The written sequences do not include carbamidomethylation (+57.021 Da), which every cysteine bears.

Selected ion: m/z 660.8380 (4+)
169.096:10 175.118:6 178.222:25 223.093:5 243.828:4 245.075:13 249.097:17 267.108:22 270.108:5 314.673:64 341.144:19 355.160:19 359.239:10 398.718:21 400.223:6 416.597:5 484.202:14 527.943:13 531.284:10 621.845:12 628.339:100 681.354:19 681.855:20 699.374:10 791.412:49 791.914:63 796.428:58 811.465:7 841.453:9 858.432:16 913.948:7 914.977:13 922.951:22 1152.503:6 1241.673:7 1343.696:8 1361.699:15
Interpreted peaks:
175.118,y(1) +R
359.239,y(3) +LA
531.284,y(5) +GD
628.339,y(6) +P
314.673,y(6)++
699.374,y(7) +A
796.428,y(8) +P
398.718,y(8)++
267.108,b(2) +EH
1361.699,b(12)
681.354,b(12)++
858.432,b(16)++
922.951,b(17)++ +E
249.097,b(2)-H2O
1343.696,b(12)-H2O
791.914,b(15)-H2O++
913.948,b(17)-H2O++
169.096,int(PA)
245.075,int(DE)
270.108,int(PGD)
341.144,int(APGD)
355.160,int(PAAD)
484.202,int(PAADE)
681.855,b(12)++ M+1
Top hit: EHPDSKVDVLQLPAADEPAPGDLAR (fairly confident, 90%)
Modified residues: none
Calculated monoisotopic mass: 2639.3191 Da
Matched intensity: 78%
Bond coverage: 9 of 24
From protein: Acyltransferase plsB1 (MSMEI_4586, I7FQL6)
Position in protein: 43-67
Taxon: Mycolicibacterium smegmatis

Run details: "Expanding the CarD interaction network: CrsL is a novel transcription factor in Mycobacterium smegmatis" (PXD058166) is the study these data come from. The biological source of the sample is Mycolicibacterium smegmatis. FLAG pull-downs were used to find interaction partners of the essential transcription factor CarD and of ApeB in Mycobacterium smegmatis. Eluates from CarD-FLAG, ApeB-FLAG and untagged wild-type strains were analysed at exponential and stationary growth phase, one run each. The proteins were cleaved with trypsin. Fragmentation: HCD; instrument: Orbitrap Fusion Lumos.